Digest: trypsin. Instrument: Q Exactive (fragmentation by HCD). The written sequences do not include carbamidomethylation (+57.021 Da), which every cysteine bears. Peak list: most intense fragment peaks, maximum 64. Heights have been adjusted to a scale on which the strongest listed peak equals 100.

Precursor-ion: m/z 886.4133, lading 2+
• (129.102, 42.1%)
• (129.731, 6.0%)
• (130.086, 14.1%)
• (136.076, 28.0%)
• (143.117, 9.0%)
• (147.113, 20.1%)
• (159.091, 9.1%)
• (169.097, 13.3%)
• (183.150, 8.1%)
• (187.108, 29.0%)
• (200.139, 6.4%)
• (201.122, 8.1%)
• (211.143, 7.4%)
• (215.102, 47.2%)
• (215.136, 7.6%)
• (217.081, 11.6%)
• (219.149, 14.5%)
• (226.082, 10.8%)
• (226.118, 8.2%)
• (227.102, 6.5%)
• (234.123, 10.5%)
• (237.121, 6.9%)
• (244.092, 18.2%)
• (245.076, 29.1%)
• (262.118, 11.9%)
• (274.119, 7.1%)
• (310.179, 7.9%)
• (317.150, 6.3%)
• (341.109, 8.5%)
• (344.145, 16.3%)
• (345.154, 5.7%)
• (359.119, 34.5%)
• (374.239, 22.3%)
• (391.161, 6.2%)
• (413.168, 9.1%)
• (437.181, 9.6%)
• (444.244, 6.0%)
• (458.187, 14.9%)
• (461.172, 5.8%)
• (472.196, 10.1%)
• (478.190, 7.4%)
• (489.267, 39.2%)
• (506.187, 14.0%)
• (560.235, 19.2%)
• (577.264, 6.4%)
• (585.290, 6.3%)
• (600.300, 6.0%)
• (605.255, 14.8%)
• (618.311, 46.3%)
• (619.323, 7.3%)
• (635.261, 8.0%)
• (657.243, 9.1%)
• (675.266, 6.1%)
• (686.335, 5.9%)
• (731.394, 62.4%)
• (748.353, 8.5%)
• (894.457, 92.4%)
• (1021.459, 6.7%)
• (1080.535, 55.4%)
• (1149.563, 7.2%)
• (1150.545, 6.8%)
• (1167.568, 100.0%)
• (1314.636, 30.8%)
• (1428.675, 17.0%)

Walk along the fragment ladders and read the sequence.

Taking the precursor at m/z 886.4133 with its charge of 2+, we get a neutral mass of 1770.812 Da.

From the C-terminus, the y series, with water plus one proton (19.018) as its origin:
y1 147.113: +128.095 = K
y3 374.239: +227.126 = a gap consistent with A + R, or L/I + N, or Q + V
y4 489.267: +115.028 = D
y5 618.311: +129.044 = E
y6 731.394: +113.083 = L/I
y7 894.457: +163.063 = Y
y8 1080.535: +186.078 = W
y9 1167.568: +87.033 = S
y10 1314.636: +147.068 = F
y11 1428.675: +114.039 = N
MH+ - last y ion: 343.14 = a gap of unknown composition

b ladder as read from the N-terminus, with a proton (1.007) as the base:
b2 215.102: +214.095 = a gap consistent with D + V
b3 344.145: +129.043 = E
b4 458.187: +114.042 = N
b5 605.255: +147.068 = F

Reading, N- to C-terminus: (214.095 Da)ENFSWYLED(227.126 Da)K (unresolved stretches are given as masses). I and L are not distinguished.

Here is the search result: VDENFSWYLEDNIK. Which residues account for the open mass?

- VD: calculated 214.095, observed 214.095
- NI: calculated 227.127, observed 227.126
Total: 1770.810 Da calculated, 1770.812 Da from the precursor.

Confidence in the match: 99%
Marked peaks:
| m/z | ion |
|---|---|
| 129.10 | y1-H2O |
| 130.09 | y1-NH3 |
| 136.08 | Y immonium |
| 147.11 | y1 |
| 159.09 | W immonium |
| 187.11 | a2 |
| 215.10 | b2 |
| 217.08 | internal DE-CO |
| 226.08 | internal EN-H2O |
| 234.12 | internal NF-CO |
| 244.09 | internal EN |
| 245.08 | internal DE |
| 262.12 | internal NF |
| 274.12 | internal SW |
| 341.11 | internal DEN-H2O |
| 344.15 | b3 |
| 359.12 | internal DEN |
| 374.24 | y3 |
| 391.16 | internal ENF |
| 437.18 | internal SWY |
| 458.19 | b4 |
| 478.19 | internal ENFS |
| 489.27 | y4 |
| 506.19 | internal DENF |
| 577.26 | a5 |
| 600.30 | y5-H2O |
| 605.26 | b5 |
| 618.31 | y5 |
| 675.27 | b6-NH3 |
| 731.39 | y6 |
| 894.46 | y7 |
| 1080.54 | y8 |
| 1149.56 | y9-H2O |
| 1150.55 | y9-NH3 |
| 1167.57 | y9 |
| 1314.64 | y10 |
| 1428.68 | y11 |